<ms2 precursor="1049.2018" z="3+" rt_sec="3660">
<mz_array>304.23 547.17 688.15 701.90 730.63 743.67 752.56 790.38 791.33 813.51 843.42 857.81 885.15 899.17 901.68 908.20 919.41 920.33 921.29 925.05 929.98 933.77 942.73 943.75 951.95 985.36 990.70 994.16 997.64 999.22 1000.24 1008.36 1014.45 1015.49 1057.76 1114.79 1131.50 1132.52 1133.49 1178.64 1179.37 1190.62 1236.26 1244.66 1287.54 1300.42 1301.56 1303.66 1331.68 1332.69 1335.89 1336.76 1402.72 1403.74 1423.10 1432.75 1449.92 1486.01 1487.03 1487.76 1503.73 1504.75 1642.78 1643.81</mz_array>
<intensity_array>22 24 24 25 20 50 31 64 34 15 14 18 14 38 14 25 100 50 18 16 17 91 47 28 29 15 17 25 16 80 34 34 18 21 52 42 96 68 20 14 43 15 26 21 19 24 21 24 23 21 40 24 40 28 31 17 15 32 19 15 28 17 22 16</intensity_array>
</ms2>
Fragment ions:
ion	m/z
y2	304.23
y5	547.17
y7	790.38
y8	919.41
y10	1131.50
y11	1244.66
y12	1331.68
y13	1432.75
y15	1642.78
y23^2	1287.54
b10	1190.62
b11	1303.66
b12	1402.72
b12^2	701.90
b13	1503.73
b13^2	752.56
b15^2	857.81
b16^2	908.20
b17^2	951.95
b18^2	1008.36
b19^2	1057.76
b21^2	1178.64
b23^2	1300.42
b24^2	1335.89
b27^2	1486.01
y9-H2O	1014.45
y9-NH3	1015.49
b16-H2O^2	899.17
b18-H2O^2	999.22
y7 iso1	791.33
y8 iso1	920.33
y10 iso1	1132.52
y12 iso1	1332.69
b12 iso1	1403.74
b13 iso1	1504.75
y15 iso1	1643.81
Best candidate: SILQMS[+27.9949]LDHHIVTPLTSLVIENEAGDER
Estimated probability: 50%
Not ruled out: S[+27.9949]ILQMSLDHHIVTPLTSLVIENEAGDER (25%); [+27.9949]-SILQMSLDHHIVTPLTSLVIENEAGDER (5%)
Too few site-determining ions to place the modification firmly.
From protein: Inter-alpha-trypsin inhibitor heavy chain H2 (ITIH2, P19823)
Taxon: Homo sapiens

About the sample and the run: The sample derives from Homo sapiens. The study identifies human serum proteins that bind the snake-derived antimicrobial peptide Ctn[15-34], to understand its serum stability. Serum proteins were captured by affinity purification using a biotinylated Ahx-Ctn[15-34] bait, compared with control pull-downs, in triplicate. Proteolysis was carried out with trypsin. For these measurements the instrument was LTQ Orbitrap Velos and fragmentation was done by CID. Fragment m/z values are accurate only to about 0.5.